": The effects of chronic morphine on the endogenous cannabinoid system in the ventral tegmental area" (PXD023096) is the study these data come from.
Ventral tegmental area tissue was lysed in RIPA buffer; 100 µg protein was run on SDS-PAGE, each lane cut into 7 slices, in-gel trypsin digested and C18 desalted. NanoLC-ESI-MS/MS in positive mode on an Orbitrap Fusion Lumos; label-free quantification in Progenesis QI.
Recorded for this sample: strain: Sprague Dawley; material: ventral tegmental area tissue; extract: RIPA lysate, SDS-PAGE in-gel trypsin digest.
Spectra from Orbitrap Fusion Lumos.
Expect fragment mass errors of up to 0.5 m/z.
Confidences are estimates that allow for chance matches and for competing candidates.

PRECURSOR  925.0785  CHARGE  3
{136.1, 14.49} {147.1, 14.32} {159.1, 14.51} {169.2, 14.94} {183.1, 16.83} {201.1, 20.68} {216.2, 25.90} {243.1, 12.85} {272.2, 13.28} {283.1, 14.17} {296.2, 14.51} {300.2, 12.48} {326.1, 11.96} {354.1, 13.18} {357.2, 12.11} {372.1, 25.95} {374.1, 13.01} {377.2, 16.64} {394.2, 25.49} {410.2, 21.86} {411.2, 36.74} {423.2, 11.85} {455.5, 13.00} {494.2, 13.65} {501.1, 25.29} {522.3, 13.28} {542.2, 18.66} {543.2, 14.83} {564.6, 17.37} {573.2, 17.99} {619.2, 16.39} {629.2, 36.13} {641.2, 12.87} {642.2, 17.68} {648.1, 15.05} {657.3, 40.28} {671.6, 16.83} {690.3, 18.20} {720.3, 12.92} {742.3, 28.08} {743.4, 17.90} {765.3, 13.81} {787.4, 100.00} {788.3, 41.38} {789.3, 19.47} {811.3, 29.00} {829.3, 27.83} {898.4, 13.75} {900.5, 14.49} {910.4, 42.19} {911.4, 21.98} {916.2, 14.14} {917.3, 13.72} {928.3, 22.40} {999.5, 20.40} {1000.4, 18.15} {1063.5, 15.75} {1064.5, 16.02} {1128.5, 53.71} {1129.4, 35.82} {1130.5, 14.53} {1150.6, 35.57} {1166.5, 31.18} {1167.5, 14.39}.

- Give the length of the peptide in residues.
  24 amino acid residues.

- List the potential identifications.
  AYHEQLSVAEIT(ph)NACFEPANQMVK
Confidence: 0.99
Other candidates: none in contention

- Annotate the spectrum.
  * 136.1 = imm Y
* 147.1 = y1
* 354.1 = b3-H2O
* 372.1 = b3
* 377.2 = y3
* 394.2 = y7 2+
* 501.1 = b4
* 619.2 = y5
* 629.2 = b5
* 690.3 = y6
* 742.3 = b6
* 787.4 = y7
* 788.3 = y7 13C
* 811.3 = b7-H2O
* 829.3 = b7
* 898.4 = y8-H2O
* 910.4 = b8-H2O
* 999.5 = b9
* 1063.5 = y9
* 1128.5 = b10
* 1129.4 = b10 13C
* 1166.5 = y10
* 1167.5 = y10 13C

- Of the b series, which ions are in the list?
  b3, b4, b5, b6, b7, b9 and b10.

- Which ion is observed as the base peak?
  The m/z 787.4 peak is y7, meaning the last 7 residues (PANQMVK), charge 1+.

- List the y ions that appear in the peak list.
  y1, y3, y5, y6, y7, y9 and y10.

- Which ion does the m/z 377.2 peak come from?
  You are looking at y3 at m/z 377.2, which corresponds to the last 3 residues (MVK), charge 1+.